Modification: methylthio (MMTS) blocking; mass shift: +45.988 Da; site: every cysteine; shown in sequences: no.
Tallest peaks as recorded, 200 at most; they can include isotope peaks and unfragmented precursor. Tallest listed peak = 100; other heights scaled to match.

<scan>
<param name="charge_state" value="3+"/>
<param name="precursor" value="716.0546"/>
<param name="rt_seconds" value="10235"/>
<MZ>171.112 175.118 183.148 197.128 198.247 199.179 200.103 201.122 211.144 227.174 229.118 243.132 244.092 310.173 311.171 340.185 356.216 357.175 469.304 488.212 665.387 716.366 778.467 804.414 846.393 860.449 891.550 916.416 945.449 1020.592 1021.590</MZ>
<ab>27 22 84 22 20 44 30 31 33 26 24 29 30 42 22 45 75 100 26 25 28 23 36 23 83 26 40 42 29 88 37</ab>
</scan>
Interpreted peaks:
310.173: y2
665.387: y5
778.467: y6
891.550: y7
1020.592: y8
229.118: b2
357.175: b3
916.416: b8
201.122: a2
340.185: int. PLE
356.216: int. LEI
488.212: int. DQLM
1021.590: y8+i
Candidate sequences:
#1 IDQLMNSNPLEIIELIYK, 0.90
Chemical formula: C97H160N22O30S
Calculated monoisotopic mass: 2145.1391 Da
Precursor error: +1.3 ppm
Matched intensity: 51%
Bond coverage: 8 of 17
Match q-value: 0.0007
Taxon: Saccharomyces cerevisiae
Stretches of unproven order: I1-D2, L4-N8, P9-L10, E14-I16, Y17-K18

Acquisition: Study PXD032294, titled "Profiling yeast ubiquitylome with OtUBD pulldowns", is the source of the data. Taxonomy: Saccharomyces cerevisiae. Experimental condition: material: whole cell lysate, affinity pulldown eluate; medium: YPD; time: mid-exponential phase. Proteolysis: trypsin. Data were collected on Q Exactive.